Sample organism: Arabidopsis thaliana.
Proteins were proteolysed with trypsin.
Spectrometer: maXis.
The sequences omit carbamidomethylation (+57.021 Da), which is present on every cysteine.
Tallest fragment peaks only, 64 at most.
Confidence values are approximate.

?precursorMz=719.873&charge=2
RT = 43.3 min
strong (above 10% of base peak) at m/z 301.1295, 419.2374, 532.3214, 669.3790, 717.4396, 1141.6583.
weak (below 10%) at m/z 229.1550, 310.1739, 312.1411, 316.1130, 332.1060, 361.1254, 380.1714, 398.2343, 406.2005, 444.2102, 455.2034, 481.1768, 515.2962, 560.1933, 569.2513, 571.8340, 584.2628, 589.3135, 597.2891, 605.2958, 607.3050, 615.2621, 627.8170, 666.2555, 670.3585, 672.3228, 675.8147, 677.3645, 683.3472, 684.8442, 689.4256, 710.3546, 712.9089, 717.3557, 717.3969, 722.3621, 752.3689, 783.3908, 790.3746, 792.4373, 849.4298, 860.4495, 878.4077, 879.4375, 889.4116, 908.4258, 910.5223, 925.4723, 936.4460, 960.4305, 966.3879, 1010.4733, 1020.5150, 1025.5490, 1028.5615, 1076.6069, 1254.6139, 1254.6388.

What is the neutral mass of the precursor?
1437.731 Da, i.e. (m/z − 1.00728) × 2.

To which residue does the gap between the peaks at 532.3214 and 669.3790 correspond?
They sit 137.0576 apart, and that matches histidine (H) (residue mass 137.0589).

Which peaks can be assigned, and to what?
y3 = 419.2374 | y4 = 532.3214 | y5 = 669.3790 | y7 = 910.5223 | y8 = 1025.5490 | y10 = 1254.6139 | y10++ = 627.8170 | b9 = 1020.5150 | y4-NH3 = 515.2962 | b8-H2O = 889.4116

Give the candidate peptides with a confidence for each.
#1 ALDNDQLHIPFR, very strong, 99%

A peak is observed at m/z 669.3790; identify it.
m/z 669.3790: y5, the last 5 residues (HIPFR), charge 1+.

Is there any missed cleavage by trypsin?
Zero.